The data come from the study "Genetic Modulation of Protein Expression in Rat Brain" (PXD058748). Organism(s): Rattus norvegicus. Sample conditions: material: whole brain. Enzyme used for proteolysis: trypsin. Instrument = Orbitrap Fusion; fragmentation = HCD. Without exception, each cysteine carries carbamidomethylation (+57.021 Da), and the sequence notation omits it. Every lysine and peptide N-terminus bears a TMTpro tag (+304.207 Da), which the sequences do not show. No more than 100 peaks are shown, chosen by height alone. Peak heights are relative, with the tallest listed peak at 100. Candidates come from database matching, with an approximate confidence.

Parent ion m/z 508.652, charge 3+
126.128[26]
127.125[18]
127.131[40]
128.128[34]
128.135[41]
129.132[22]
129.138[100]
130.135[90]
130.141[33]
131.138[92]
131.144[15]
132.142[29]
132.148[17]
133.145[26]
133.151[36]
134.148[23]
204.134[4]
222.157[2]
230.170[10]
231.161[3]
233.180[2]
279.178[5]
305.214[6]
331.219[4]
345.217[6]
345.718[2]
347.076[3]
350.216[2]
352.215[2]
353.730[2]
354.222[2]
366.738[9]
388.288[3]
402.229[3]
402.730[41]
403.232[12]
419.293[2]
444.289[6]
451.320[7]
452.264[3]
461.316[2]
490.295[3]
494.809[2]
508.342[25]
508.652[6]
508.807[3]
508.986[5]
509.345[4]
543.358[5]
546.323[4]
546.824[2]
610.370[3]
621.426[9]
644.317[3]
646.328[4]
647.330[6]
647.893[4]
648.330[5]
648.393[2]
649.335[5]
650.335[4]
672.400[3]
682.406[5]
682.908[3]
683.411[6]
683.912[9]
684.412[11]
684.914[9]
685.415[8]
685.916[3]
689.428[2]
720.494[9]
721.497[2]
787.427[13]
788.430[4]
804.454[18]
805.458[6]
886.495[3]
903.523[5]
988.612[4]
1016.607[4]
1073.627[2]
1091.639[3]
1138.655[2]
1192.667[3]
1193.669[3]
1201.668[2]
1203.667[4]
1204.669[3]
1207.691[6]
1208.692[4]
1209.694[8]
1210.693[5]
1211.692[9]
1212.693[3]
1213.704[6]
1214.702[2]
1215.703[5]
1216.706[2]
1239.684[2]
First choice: RVEDVLGK
Reliability: almost certain
Molecular formula: C55[13C]14H120N14[15N]4O19; Calculated mass: 1522.9328 Da; Share of listed intensity explained: 76%; Bond coverage: 6 of 7; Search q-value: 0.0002; Observed mass: 1522.934 Da
Marked peaks: 126.13: reporter ion; 127.13: reporter ion; 127.13: reporter ion; 128.13: reporter ion; 128.14: reporter ion; 129.13: reporter ion; 129.14: reporter ion; 130.14: reporter ion; 130.14: reporter ion; 131.14: reporter ion; 131.14: reporter ion; 132.14: reporter ion; 132.15: reporter ion; 133.15: reporter ion; 133.15: reporter ion; 134.15: reporter ion; 231.16: b(1)^2; 279.18: y(5)^3; 305.21: cleaved tag; 345.22: b(3)^2; 345.72: b(3)^2+i; 402.73: b(4)^2; 403.23: b(4)^2+i; 451.32: y(1); 452.26: b(5)^2; 461.32: b(1); 508.65: precursor^3; 508.99: precursor^3+i; 543.36: b(2)-NH3; 621.43: y(3); 672.40: b(3)-NH3; 689.43: b(3); 720.49: y(4); 721.50: y(4)+i; 787.43: b(4)-NH3; 788.43: b(4)-NH3+i; 804.45: b(4); 805.46: b(4)+i; 886.50: b(5)-NH3; 903.52: b(5); 988.61: a(6); 1016.61: b(6); 1073.63: b(7)